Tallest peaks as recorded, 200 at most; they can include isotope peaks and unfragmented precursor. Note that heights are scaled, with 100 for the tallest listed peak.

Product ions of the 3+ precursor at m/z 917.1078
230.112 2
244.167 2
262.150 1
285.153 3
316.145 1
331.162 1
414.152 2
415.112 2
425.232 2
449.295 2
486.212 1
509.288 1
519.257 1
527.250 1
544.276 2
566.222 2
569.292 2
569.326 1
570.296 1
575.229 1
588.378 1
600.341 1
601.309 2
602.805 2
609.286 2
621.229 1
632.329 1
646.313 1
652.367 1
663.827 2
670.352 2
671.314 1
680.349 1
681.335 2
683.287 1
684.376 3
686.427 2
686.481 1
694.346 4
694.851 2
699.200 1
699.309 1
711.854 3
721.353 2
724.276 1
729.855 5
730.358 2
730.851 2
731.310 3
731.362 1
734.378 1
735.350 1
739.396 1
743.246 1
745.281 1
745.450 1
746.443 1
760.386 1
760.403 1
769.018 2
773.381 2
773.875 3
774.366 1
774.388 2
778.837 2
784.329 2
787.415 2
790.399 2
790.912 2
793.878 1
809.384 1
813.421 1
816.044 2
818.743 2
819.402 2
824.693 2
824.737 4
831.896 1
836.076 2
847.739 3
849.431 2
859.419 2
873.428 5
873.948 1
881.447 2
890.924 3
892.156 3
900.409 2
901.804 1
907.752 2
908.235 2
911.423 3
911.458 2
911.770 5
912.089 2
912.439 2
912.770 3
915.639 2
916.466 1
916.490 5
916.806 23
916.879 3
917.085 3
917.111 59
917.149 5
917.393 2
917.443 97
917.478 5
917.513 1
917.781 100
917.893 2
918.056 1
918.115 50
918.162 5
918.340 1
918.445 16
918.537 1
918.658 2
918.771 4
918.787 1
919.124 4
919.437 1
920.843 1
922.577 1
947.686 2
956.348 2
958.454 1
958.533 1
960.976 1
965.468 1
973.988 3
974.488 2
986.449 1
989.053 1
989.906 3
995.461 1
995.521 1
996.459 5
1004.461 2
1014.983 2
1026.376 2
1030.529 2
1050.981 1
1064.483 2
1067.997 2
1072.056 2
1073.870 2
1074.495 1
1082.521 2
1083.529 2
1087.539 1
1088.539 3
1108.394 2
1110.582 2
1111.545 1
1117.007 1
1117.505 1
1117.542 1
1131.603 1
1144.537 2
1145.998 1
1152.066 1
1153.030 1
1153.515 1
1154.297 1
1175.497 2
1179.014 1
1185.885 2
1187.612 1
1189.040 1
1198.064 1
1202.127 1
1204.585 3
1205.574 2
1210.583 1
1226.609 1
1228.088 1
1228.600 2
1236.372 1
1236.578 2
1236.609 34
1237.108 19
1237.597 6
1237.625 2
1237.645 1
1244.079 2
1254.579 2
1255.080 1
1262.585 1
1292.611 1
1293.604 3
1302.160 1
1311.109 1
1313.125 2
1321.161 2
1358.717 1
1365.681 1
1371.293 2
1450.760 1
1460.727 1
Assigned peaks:
y6: 760.403
y8 +DE: 1004.461
y9 +L: 1117.542
y10 +S: 1204.585
y10^2: 602.805
y11^2 +S: 646.313
y14^2 +NWA: 831.896
y15^2 +H: 900.409
y21^2: 1254.579
y22^2 +L: 1311.109
b7: 787.415
b9 +YH: 1087.539
b9^2: 544.276
b11^2 +NW: 694.346
b12^2 +A: 729.855
b13^2 +S: 773.381
b15^2 +SL: 873.428
b17^2 +DE: 995.461
b19^2 +EN: 1117.007
y8-H2O: 986.449
b12-NH3^2: 721.353
b18-H2O^2: 1050.981
b21-H2O^2: 1236.578
b22-NH3^2: 1293.604
precursor-NH3^3: 911.423
precursor^3: 917.111
b11^2 13C: 694.851
b12^2 13C: 730.358
precursor^3 13C: 917.443
precursor^3 13C2: 917.781
precursor^3 13C3: 918.115
b19^2 13C: 1117.505
y21^2 13C: 1255.080
Peptide: KLDESLTYHNWASSLDEENAWIK
Probability: 0.90
Modifications: none
Calculated monoisotopic mass: 2748.3031 Da
Bonds covered: 12 of 22
Measured neutral mass: 2748.302 Da

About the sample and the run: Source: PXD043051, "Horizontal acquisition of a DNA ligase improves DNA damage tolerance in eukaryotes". The specimen is from Adineta vaga. Sample details: material: whole animal soluble protein extract. Proteolytic enzyme: trypsin. Acquisition was done on timsTOF Pro.